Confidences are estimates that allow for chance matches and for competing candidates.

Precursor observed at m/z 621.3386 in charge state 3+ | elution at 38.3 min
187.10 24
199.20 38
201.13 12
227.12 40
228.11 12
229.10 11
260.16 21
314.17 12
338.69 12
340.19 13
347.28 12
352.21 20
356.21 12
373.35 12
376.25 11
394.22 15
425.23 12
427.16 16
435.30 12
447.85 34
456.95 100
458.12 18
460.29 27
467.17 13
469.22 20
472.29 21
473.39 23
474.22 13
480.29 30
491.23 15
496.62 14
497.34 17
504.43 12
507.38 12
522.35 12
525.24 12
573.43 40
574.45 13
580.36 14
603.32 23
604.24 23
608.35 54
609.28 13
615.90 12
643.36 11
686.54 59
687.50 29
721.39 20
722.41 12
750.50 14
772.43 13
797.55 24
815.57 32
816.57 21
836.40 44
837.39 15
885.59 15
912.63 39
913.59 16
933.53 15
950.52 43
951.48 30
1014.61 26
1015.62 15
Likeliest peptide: DVHQQLDNPEIISLLK
Confidence in the match: 0.99
Alternative assignments: nothing close
PTMs: none | Molecular formula: C82H136N22O27 | Monoisotopic mass: 1860.9945 Da | Error: -0.3 ppm | Measured neutral mass: 1860.994 Da | Order not fixed by the main ion series: D1-H3, L15-K16
Ions assigned:
| m/z | ion |
|---|---|
| 187.10 | a2+ or y3++ |
| 260.16 | y2+ |
| 352.21 | b3+ |
| 373.35 | y3+ |
| 456.95 | y8++ |
| 460.29 | y4+ |
| 480.29 | b4+ |
| 573.43 | y5+ |
| 574.45 | y5+ iso1 |
| 608.35 | b5+ |
| 609.28 | b5+ iso1 |
| 686.54 | y6+ |
| 687.50 | y6+ iso1 |
| 721.39 | b6+ |
| 722.41 | b6+ iso1 |
| 797.55 | y7-H2O+ |
| 815.57 | y7+ |
| 816.57 | y7+ iso1 |
| 836.40 | b7+ |
| 837.39 | b7+ iso1 |
| 912.63 | y8+ |
| 913.59 | y8+ iso1 |
| 950.52 | b8+ |
| 951.48 | b8+ iso1 |

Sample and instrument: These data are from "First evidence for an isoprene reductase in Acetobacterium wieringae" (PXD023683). Sample details: organism: enrichment culture (Acetobacterium wieringae and Comamonas sp.); material: cells; medium: H2/bicarbonate minimal medium; treatment: no isoprene; time: 10 days. For digestion, trypsin was used. MS/MS on Orbitrap Fusion Lumos, fragmentation by HCD. The fragment scans are low resolution (about ±0.5 m/z).